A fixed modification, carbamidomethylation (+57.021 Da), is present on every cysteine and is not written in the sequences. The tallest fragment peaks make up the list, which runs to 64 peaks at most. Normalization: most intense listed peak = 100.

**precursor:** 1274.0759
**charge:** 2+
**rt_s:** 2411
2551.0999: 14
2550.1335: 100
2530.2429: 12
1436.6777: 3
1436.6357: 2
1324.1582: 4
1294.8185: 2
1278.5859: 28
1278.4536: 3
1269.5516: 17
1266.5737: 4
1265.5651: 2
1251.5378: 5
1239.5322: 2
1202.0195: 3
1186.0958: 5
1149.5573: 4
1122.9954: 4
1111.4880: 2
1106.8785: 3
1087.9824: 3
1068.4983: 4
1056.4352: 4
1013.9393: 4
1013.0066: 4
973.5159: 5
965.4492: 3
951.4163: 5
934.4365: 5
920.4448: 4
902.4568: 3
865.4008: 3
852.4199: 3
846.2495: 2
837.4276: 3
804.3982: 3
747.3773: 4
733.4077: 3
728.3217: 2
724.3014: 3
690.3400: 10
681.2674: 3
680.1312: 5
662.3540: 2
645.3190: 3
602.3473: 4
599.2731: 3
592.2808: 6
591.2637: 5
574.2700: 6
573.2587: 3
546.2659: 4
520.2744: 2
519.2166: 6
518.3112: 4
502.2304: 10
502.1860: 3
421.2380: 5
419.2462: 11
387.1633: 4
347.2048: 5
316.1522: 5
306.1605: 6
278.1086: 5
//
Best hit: VGFASEVFNCSAPDTGNM(ox)EVLMR - highly likely, 90%
PTMs: oxidation on M18; Precursor error: +5.2 ppm; Explained intensity: 27%; Bond coverage: 8 of 22; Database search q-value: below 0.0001; From protein: Acyl-CoA dehydrogenase (CCNA_00726, A0A0H3C5E8); Protein positions: 101-123; Neutral mass: 2546.137 Da; Order taken from the database: V1-V7, N9-C10, S11-A12, P13-T15, G16-E19, M22-R23
Annotation: y2 306.16, int. SEV 316.15, y3 419.25, y4 518.31, b6-H2O 573.26, a7 662.35, b7 690.34, b8 837.43, b9-NH3 934.44, y8 965.45, b10 1111.49, b12-H2O 1251.54, precursor-NH3²⁺ 1265.57, b12 1269.55, y11 1278.59, y13 1436.64

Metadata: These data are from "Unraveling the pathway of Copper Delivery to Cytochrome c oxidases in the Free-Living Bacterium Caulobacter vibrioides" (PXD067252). Organism: Caulobacter vibrioides NA1000. Protease: trypsin. MS/MS acquired on timsTOF Pro.